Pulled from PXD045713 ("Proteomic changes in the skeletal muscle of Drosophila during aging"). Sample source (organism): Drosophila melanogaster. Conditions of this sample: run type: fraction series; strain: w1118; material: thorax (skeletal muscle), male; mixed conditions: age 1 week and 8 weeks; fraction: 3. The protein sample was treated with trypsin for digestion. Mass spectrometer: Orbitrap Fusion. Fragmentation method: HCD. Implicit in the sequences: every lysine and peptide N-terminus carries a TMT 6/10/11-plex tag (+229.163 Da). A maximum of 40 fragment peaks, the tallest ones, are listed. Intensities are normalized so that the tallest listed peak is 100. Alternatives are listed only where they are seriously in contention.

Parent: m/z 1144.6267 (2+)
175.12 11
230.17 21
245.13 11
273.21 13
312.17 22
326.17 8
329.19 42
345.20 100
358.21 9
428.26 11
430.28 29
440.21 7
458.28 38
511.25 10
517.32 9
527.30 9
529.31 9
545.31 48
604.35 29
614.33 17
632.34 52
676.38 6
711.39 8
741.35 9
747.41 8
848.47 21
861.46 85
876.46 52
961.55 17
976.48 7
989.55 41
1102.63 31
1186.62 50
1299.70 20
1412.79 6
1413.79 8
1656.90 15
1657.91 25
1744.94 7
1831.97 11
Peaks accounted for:
y1: 175.12
y3: 329.19
y4: 428.26
y5: 529.31
y6: 676.38
y7: 747.41
y8: 861.46
y9: 976.48
y11: 1186.62
y12: 1299.70
y13: 1412.79
y15: 1656.90
b1: 345.20
b2: 458.28
b3: 545.31
b4: 632.34
b6: 876.46
b7: 989.55
b8: 1102.63
y3-NH3: 312.17
b3-H2O: 527.30
b4-H2O: 614.33
b5-H2O: 711.39
a2: 430.28
a3: 517.32
a4: 604.35
a6: 848.47
a7: 961.55
PF internal: 245.13
PID internal: 326.17
PFI internal: 358.21
PIDN internal: 440.21
PIDNA internal: 511.25
cleaved tag: 230.17
y13 isotope: 1413.79
y15 isotope: 1657.91
Likeliest peptide: DISSPFILPIDNAFTVPGR
Conf.: secure, 99%
Molecular formula: C103[13C]4H167N24[15N]O30; Calculated monoisotopic mass: 2287.2415 Da; Mass error: -1.2 ppm; Share of listed intensity explained: 96%; Backbone bonds with an ion: 15 of 18; Source protein: Elongation factor Tu, mitochondrial (mEFTu2, Q7K3V6); Position in protein: 252-270